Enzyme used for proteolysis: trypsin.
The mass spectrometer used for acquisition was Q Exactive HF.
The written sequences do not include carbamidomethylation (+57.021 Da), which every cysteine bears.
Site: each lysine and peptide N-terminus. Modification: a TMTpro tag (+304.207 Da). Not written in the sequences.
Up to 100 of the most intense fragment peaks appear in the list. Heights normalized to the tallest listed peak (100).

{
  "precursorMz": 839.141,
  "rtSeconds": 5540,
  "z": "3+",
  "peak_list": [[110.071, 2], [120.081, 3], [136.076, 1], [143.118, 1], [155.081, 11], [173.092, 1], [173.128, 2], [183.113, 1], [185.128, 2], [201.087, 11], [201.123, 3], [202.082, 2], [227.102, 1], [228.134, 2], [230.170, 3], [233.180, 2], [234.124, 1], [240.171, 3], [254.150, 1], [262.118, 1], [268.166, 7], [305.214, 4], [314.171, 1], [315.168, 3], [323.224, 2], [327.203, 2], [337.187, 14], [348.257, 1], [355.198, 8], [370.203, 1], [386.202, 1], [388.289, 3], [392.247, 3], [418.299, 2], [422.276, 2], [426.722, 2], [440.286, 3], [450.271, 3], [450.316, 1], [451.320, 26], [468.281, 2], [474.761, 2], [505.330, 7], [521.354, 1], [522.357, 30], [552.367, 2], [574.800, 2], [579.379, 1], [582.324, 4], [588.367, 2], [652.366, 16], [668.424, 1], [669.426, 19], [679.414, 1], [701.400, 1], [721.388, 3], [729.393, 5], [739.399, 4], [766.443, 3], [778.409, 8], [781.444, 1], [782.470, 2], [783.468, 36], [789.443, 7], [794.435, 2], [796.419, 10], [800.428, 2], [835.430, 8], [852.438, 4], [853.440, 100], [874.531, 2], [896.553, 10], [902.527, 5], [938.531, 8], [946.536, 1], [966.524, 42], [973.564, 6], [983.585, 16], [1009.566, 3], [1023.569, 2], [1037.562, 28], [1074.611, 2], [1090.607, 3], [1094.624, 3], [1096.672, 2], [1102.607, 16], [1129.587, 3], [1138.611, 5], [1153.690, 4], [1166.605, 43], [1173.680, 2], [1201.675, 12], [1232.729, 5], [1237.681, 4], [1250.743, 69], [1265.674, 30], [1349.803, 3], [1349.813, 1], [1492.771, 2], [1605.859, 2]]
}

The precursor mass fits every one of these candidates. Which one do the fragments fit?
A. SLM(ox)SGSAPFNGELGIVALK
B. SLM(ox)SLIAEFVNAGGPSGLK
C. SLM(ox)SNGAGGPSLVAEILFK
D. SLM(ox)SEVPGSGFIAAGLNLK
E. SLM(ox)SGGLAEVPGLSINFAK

E - SLM(ox)SGGLAEVPGLSINFAK.

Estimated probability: 0.99
Annotation: [(120.081, "imm. F"), (155.081, "internal PG"), (173.092, "internal AE-CO"), (173.128, "internal LS-CO"), (183.113, "internal LS-H2O"), (185.128, "internal LA"), (201.087, "internal AE"), (201.123, "internal LS"), (202.082, "internal SGG"), (228.134, "internal IN"), (234.124, "internal NF-CO"), (254.150, "internal VPG"), (262.118, "internal NF"), (268.166, "internal PGL"), (305.214, "tag ion"), (314.171, "internal LAE"), (315.168, "internal SIN"), (355.198, "internal PGLS"), (392.247, "b1"), (451.320, "y1"), (468.281, "internal PGLSI"), (505.330, "b2"), (522.357, "y2"), (582.324, "internal PGLSIN"), (588.367, "b3-CH4SO"), (652.366, "b3"), (669.426, "y3"), (721.388, "b4-H2O"), (739.399, "b4"), (766.443, "y4-NH3"), (778.409, "b5-H2O"), (783.468, "y4"), (789.443, "b6-CH4SO"), (796.419, "b5"), (835.430, "b6-H2O"), (853.440, "b6"), (896.553, "y5"), (902.527, "b7-CH4SO"), (938.531, "a7"), (966.524, "b7"), (973.564, "b8-CH4SO"), (983.585, "y6"), (1009.566, "a8"), (1037.562, "b8"), (1096.672, "y7"), (1102.607, "b9-CH4SO"), (1138.611, "a9"), (1153.690, "y8"), (1166.605, "b9"), (1201.675, "b10-CH4SO"), (1232.729, "y9-H2O"), (1237.681, "a10"), (1250.743, "y9"), (1265.674, "b10"), (1349.813, "y10")]